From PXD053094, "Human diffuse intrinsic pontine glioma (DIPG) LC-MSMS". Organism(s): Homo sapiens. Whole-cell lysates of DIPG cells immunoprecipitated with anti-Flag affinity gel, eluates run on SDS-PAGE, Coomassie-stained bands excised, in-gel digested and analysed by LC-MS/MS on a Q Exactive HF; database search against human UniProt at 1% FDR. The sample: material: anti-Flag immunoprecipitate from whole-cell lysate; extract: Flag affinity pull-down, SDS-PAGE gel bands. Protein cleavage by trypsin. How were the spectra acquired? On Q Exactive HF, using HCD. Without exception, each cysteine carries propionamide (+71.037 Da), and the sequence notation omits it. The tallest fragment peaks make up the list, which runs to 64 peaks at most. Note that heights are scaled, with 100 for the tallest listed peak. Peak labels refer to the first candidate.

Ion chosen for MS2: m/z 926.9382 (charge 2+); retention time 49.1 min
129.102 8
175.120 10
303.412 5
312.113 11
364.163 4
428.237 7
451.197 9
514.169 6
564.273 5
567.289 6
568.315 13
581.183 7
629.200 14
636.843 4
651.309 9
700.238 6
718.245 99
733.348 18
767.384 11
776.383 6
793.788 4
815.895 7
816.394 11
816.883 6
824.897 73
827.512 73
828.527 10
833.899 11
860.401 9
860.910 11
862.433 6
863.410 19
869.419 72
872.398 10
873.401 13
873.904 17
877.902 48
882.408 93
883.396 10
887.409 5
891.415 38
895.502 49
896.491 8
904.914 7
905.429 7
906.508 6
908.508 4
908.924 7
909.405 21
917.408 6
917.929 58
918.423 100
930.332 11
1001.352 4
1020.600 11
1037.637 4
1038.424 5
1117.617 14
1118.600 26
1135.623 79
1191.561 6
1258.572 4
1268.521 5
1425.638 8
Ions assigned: 581.18 y5, 718.25 y6 +H, 930.33 y8 +PD, 1001.35 y9 +A, 1425.64 y13, 869.42 y15++ +RR, 428.24 b3 +DRR, 1020.60 b9, 1135.62 b10 +D, 568.32 b10++, 636.84 b11++ +H, 767.38 b13++ +CS, 824.90 b14++ +D, 882.41 b15++ +D, 700.24 y6-H2O, 860.91 y15-NH3++, 906.51 b8-NH3, 1117.62 b10-H2O, 1118.60 b10-NH3, 815.90 b14-H2O++, 816.39 b14-NH3++, 873.40 b15-H2O++, 873.90 b15-NH3++, 917.93 precursor-H2O++, 918.42 precursor-NH3++, 312.11 int(HC), 514.17 int(DHCS)
ID: DRRPLLTAPDHCSDDA
Confidence in the match: 99%
Mods: only the fixed ones
Chemical formula: C75H121N25O28S
Monoisotopic mass: 1851.8534 Da
Backbone bonds with an ion: 10 of 15
From protein: RNA exonuclease 4 (REXO4, Q9GZR2)
Protein's organism: Homo sapiens